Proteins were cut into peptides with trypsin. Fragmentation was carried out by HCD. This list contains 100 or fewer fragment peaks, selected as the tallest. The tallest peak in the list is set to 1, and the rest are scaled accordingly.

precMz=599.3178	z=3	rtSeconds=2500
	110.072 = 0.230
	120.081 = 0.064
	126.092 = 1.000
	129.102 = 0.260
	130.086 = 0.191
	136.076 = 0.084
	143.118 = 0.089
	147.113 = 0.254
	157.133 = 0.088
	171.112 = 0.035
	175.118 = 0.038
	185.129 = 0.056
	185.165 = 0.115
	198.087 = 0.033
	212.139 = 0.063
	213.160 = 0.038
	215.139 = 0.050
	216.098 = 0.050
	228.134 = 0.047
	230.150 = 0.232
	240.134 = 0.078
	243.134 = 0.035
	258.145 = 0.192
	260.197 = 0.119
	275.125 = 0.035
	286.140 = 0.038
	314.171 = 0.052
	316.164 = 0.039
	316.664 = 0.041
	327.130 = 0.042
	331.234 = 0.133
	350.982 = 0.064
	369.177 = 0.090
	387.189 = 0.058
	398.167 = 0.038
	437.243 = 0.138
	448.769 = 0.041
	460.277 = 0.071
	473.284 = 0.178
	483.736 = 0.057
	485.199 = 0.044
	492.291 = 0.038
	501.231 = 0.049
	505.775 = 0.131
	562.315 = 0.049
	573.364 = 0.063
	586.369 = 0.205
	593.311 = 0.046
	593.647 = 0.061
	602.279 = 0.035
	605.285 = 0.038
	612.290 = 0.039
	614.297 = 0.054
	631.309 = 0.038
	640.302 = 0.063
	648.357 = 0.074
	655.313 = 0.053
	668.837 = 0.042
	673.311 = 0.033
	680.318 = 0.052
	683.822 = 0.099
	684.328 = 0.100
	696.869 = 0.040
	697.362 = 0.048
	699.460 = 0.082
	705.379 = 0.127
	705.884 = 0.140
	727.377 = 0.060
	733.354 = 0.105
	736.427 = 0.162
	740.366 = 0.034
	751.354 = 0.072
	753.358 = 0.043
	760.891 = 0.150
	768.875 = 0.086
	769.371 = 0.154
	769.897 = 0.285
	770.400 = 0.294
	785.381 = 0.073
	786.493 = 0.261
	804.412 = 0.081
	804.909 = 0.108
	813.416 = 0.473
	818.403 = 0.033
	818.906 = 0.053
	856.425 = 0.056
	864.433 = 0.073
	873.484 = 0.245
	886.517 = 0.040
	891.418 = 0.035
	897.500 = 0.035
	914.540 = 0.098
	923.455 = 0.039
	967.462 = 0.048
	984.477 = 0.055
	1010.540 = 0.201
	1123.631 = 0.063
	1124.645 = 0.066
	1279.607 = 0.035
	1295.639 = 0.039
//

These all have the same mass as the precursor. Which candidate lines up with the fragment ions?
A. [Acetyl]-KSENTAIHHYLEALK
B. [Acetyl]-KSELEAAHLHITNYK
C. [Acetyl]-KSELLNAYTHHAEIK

[Acetyl]-KSENTAIHHYLEALK (A). The b and y ion matches total 27 for A, 7 for B and 11 for C.

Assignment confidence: firm
Fragment ions:
mz,ion
110.072,immonium H
129.102,y1-H2O
130.086,y1-NH3
136.076,immonium Y
143.118,a1
147.113,y1
157.133,AI-CO internal
171.112,b1
185.129,AI internal
198.087,NT-H2O internal
215.139,LE-CO internal
216.098,NT internal
230.150,a2
240.134,b2-H2O
243.134,LE internal
258.145,b2
260.197,y2
275.125,HH internal
314.171,LEA internal
331.234,y3
369.177,b3-H2O
387.189,b3
437.243,y7^2
460.277,y4
501.231,b4
505.775,y8^2
562.315,y9^2
573.364,y5
593.311,p-H2O^3
593.647,p-NH3^3
602.279,b5
612.290,b10^2
648.357,y11^2
655.313,b6-H2O
668.837,b11^2
673.311,b6
696.869,y12-NH3^2
705.379,y12^2
705.884,y12^2 isotope
733.354,b12^2
736.427,y6
760.891,y13-H2O^2
768.875,b13^2
769.371,b7-NH3
769.897,y13^2
770.400,y13^2 isotope
804.412,y14-H2O^2
804.909,y14-NH3^2
813.416,y14^2
873.484,y7
923.455,b8
1010.540,y8
1123.631,y9